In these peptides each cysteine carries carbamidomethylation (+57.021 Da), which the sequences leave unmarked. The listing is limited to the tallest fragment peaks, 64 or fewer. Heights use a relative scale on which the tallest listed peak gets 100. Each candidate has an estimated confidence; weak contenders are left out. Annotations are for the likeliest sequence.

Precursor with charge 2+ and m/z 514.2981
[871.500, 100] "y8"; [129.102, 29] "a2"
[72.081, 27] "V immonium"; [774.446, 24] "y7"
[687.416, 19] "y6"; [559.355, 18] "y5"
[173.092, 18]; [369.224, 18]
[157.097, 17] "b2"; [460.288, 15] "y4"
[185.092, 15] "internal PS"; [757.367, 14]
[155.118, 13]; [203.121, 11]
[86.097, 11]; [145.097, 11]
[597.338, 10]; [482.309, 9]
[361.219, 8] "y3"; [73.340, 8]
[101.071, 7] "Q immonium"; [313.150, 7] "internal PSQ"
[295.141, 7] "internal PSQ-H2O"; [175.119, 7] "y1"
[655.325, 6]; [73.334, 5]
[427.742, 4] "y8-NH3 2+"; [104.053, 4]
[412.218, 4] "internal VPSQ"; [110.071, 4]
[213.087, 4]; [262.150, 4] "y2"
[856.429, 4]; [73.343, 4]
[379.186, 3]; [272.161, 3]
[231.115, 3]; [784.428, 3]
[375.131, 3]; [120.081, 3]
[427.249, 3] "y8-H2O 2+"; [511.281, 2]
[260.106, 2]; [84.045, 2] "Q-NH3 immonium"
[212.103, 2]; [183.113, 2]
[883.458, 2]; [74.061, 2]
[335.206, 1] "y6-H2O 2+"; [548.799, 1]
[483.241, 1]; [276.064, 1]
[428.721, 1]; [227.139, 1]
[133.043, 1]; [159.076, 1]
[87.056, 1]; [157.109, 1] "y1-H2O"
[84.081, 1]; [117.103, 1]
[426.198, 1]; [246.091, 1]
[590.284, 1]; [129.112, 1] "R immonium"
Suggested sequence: GVPSQVVVSR (almost certain)
Elemental formula: C44H78N14O14
Calculated mass: 1026.5822 Da
Mass error: -0.5 ppm
Intensity explained: 62%
Backbone bonds with an ion: 8 of 9
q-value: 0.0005
Precursor neutral mass: 1026.582 Da

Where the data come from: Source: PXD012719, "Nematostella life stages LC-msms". The sample is from Nematostella vectensis. Protease: trypsin. The mass spectrometer was Q Exactive. Fragment peaks have been charge-reduced to 1+ wherever their charge could be determined.